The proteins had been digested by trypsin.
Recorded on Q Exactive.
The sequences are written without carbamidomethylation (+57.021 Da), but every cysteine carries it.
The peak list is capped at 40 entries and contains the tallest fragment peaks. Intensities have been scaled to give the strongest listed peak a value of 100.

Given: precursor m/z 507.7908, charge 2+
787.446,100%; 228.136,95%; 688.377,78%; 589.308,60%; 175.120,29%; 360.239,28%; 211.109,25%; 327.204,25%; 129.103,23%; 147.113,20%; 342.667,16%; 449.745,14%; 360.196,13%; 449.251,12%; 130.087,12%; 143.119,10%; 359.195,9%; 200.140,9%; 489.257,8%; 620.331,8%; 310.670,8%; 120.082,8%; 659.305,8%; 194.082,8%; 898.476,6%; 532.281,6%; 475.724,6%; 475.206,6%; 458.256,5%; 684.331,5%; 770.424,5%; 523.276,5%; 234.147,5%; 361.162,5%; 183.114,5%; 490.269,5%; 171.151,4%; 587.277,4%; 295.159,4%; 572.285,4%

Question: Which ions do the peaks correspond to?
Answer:
y_1 +R 175.120
y_3 +GK 360.239
y_5 +GD 532.281
y_6 +G 589.308
y_6 2+ 295.159
y_7 +V 688.377
y_8 +V 787.446
y_9 2+ +Q 458.256
b_2 +VQ 228.136
b_3 +V 327.204
y_6-NH3 572.285
y_8-NH3 770.424
y_9-NH3 898.476
y_9-H2O 2+ 449.251
y_9-NH3 2+ 449.745
b_2-NH3 211.109
a_2 200.140

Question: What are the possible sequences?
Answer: VQVVGGDGKR [99%]

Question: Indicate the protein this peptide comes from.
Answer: At1g07750/F24B9_13 (At1g07750, Q9LQQ3), residues 258 to 267.

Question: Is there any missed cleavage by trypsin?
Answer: 1: after K9.

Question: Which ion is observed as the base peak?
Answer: The ion observed at m/z 787.446 is y_8. It represents the last 8 residues (VVGGDGKR), charge 1+.